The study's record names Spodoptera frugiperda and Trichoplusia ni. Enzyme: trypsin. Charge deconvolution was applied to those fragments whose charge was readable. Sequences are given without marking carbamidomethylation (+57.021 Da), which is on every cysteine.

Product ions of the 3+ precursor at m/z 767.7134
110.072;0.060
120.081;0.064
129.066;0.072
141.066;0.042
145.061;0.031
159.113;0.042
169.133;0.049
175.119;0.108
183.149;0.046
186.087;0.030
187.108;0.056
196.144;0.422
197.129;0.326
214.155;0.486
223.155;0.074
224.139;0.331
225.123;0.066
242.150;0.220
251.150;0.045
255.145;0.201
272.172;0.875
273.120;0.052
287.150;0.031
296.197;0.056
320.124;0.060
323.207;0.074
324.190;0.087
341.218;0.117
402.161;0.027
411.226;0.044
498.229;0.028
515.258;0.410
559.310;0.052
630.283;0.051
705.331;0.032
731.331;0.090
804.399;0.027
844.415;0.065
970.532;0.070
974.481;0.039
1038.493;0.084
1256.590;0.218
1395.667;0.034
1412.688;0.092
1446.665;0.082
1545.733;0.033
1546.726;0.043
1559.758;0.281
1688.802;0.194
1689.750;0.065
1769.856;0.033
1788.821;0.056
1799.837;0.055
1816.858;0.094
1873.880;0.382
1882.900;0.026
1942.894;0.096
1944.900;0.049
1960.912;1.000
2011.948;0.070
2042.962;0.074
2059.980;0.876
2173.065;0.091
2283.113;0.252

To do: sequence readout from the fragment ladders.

The 3+ precursor ion, m/z 767.7134, has neutral mass 2300.118 Da.

Series: y; read from: C-terminus; start: water plus a proton (19.018):
y1 175.119: +156.101 = R
y2 272.172: +97.053 = P
y4 515.258: +243.086 = perhaps D + Q, or E + N, or G + W (order unknown)
y5 630.283: +115.025 = D
y6 731.331: +101.048 = T
y7 844.415: +113.084 = L/I
y 1256.590: +412.175 = a stretch of undetermined residues
y 1412.688: +156.098 = R
y 1559.758: +147.070 = F
y 1688.802: +129.044 = E
y 1816.858: +128.056 = Q
y 1873.880: +57.022 = G
y 1960.912: +87.032 = S
y 2059.980: +99.068 = V
y 2173.065: +113.085 = L/I
Final y -> MH+: 128.06 = Q

b ions read from the N-terminal end; the starting point is a proton (1.007):
b2 242.150: +241.143 = perhaps L/I + Q (order unknown)
b3 341.218: +99.068 = V

Result: QLVSGQEFR[412.175]LTD[243.086]PR, incomplete where a mass is shown. L is written for L/I.

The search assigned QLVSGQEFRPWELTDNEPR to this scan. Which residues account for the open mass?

412.175 = PWE (calculated 412.175)
243.086 = NE (calculated 243.086)
Total: 2300.119 Da calculated, 2300.118 Da from the precursor.

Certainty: near certain
What each peak is: [(120.081, "imm(F)"), (145.061, "internal-SG"), (159.113, "internal-VS-CO"), (175.119, "y1"), (186.087, "internal-GQ"), (187.108, "internal-VS"), (214.155, "a2"), (224.139, "b2-H2O"), (225.123, "b2-NH3"), (242.150, "b2"), (255.145, "y2-NH3"), (272.172, "y2"), (273.120, "internal-SGQ"), (323.207, "b3-H2O"), (324.190, "b3-NH3"), (341.218, "b3"), (402.161, "internal-SGQE"), (411.226, "b4-NH3"), (498.229, "y4-NH3"), (515.258, "y4"), (630.283, "y5"), (731.331, "y6"), (844.415, "y7"), (1256.590, "y10"), (1395.667, "y11-NH3"), (1412.688, "y11"), (1559.758, "y12"), (1688.802, "y13"), (1769.856, "b15-NH3"), (1799.837, "y14-NH3"), (1816.858, "y14"), (1873.880, "y15"), (1882.900, "b16-H2O"), (1942.894, "y16-H2O"), (1960.912, "y16"), (2011.948, "b17-H2O"), (2042.962, "y17-NH3"), (2059.980, "y17"), (2173.065, "y18")]